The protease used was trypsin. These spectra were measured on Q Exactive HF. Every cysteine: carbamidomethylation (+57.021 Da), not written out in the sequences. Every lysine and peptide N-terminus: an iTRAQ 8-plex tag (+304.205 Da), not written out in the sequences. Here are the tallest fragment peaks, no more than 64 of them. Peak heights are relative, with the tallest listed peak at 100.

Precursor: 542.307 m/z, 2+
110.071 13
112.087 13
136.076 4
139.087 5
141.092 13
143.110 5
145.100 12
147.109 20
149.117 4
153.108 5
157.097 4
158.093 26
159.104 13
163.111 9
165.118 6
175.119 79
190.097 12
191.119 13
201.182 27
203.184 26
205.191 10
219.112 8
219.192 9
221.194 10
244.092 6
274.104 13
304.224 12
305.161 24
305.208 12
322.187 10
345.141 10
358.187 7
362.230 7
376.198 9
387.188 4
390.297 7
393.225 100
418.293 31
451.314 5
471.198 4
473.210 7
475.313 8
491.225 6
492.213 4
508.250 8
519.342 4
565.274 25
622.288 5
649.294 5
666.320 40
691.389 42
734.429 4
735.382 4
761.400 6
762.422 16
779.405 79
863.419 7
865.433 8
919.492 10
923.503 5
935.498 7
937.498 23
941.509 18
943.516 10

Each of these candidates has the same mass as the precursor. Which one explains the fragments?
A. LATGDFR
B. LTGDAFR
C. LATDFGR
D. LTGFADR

Candidate B: LTGDAFR. Number of matched b and y ions: 5 for A, 10 for B, 3 for C and 6 for D.

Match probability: 99%
What each peak is: y1 = 175.119 | y2 = 322.187 | y3 = 393.225 | y4 = 508.250 | y5 = 565.274 | y6 = 666.320 | b1 = 418.293 | b2 = 519.342 | b4 = 691.389 | b5 = 762.422 | y1-NH3 = 158.093 | y2-NH3 = 305.161 | y3-NH3 = 376.198 | y4-NH3 = 491.225 | y6-NH3 = 649.294 | a1 = 390.297 | a5 = 734.429 | int(AF-CO) = 191.119 | int(AF) = 219.112 | int(GDA) = 244.092 | int(TGD) = 274.104 | int(TGDA) = 345.141 | immonium R-NH3 = 112.087